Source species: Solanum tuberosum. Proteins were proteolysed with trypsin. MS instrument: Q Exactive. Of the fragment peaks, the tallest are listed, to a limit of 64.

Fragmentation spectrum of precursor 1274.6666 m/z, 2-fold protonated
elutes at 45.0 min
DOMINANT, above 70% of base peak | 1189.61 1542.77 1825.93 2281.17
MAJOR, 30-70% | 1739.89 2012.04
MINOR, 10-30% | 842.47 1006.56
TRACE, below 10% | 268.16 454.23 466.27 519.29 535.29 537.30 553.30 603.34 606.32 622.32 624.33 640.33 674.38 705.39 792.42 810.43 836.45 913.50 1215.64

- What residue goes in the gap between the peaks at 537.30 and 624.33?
  The spacing of 87.03 matches serine (S), whose residue mass is 87.03.

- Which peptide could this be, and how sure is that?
  * (cam)-LPPTASVSPVPTESTNAPAAGSAIQK	good

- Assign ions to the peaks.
  b2 at 268.16, internal PPTAS at 454.23, b4 at 466.27, b5-H2O at 519.29, b5 at 537.30, internal PPTASV at 553.30, y6 at 603.34, b6-H2O at 606.32, b6 at 624.33, y7 at 674.38, b7-H2O at 705.39, b8-H2O at 792.42, b8 at 810.43, y9 at 842.47, y10 at 913.50, b10 at 1006.56, y25(2+) at 1189.61, y13 at 1215.64, y16 at 1542.77, y19 at 1825.93, y21 at 2012.04, y24 at 2281.17